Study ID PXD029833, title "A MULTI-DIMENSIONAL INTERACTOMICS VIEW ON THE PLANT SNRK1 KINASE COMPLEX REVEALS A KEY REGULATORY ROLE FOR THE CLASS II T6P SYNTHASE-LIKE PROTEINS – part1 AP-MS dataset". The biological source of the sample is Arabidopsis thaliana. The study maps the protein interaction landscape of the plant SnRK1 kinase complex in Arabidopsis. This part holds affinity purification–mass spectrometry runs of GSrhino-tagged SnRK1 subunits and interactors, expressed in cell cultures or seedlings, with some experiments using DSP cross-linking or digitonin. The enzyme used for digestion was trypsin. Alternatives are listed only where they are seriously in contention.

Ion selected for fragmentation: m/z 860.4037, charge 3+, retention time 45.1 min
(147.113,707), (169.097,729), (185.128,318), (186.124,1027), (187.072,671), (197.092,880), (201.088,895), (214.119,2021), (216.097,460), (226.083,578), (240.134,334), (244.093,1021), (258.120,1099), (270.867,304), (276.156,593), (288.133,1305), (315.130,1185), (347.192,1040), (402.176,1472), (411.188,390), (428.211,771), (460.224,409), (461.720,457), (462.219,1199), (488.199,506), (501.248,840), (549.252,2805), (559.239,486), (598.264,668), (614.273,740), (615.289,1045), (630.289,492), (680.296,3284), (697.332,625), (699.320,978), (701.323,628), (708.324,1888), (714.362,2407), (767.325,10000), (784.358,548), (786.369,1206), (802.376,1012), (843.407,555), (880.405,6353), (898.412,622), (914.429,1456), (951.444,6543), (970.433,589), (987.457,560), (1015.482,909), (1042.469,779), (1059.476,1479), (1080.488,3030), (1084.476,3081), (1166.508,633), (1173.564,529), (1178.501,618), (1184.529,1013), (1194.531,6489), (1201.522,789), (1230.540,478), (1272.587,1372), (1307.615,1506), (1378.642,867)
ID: VNPW[Trp->Kynurenin]NVEATGEALNEALSMSDAEK [85%]
Modified residues: oxidation to kynurenine on W4; Elemental formula: C108H171N29O42S; Mass error: +1.4 ppm; Cleavages seen: 20 of 23; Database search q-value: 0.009; Neutral mass: 2578.189 Da; Order taken from the database: V1-N2, P3-W4, G10-E11
Fragment ions:
y7	767.325
y9	951.444
y11	1194.531
y8	880.405
y6	680.296
y10	1080.488
y5	549.252
b6	714.362
b2	214.119
y12	1307.615
internal NPW[Trp->Kynurenin]	402.176
b8	914.429
b12	1272.587
internal PW[Trp->Kynurenin]	288.133
y4	462.219
internal NEA	315.130
b5	615.289
y3	347.192
a2	186.124
internal NE	244.093
b11-17	1184.529
b9	1015.482
internal EA	201.088
b2-17	197.092
y13	1378.642
b4	501.248
internal EALN	428.211
y1	147.113
internal GE	187.072
b5-17	598.264
internal PW[Trp->Kynurenin]NVEA	701.323
b6-17	697.332
y2	276.156
internal NE-18	226.083
b7	843.407
internal PW[Trp->Kynurenin]NVE	630.289
internal NE-28	216.097
internal AL	185.128